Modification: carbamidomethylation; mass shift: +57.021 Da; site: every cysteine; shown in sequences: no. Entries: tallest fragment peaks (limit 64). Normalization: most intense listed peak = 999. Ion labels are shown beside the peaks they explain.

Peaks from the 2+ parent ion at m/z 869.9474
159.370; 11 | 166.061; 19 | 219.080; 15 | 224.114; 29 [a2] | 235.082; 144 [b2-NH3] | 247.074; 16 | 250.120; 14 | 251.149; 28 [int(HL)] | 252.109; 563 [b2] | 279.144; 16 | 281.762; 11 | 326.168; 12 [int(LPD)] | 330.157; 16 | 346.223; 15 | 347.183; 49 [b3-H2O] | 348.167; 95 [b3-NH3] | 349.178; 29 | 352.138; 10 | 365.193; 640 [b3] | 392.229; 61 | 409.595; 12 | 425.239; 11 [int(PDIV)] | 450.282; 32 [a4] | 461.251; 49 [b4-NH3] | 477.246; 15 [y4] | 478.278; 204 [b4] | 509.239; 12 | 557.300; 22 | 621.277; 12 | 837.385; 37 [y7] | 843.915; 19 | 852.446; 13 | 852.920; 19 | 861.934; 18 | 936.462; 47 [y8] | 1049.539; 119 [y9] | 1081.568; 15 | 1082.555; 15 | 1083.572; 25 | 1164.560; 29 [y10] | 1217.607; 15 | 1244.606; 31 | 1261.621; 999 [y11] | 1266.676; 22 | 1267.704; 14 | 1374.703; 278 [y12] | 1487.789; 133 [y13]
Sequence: NHLLPDIVTCVQSSR
Match confidence: high
Competing matches: none
Molecular formula: C73H123N23O24S
Error: -1.7 ppm
Bond coverage: 8 of 14
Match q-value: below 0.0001
Protein's organism: Homo sapiens
Observed mass: 1737.880 Da
Stretches of unproven order: N1-H2, T9-V11, Q12-R15

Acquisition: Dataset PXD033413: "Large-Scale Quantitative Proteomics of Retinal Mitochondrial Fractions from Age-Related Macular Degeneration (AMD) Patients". The sample analysed here came from Homo sapiens. The protease used was trypsin. The data come from Orbitrap Fusion Lumos.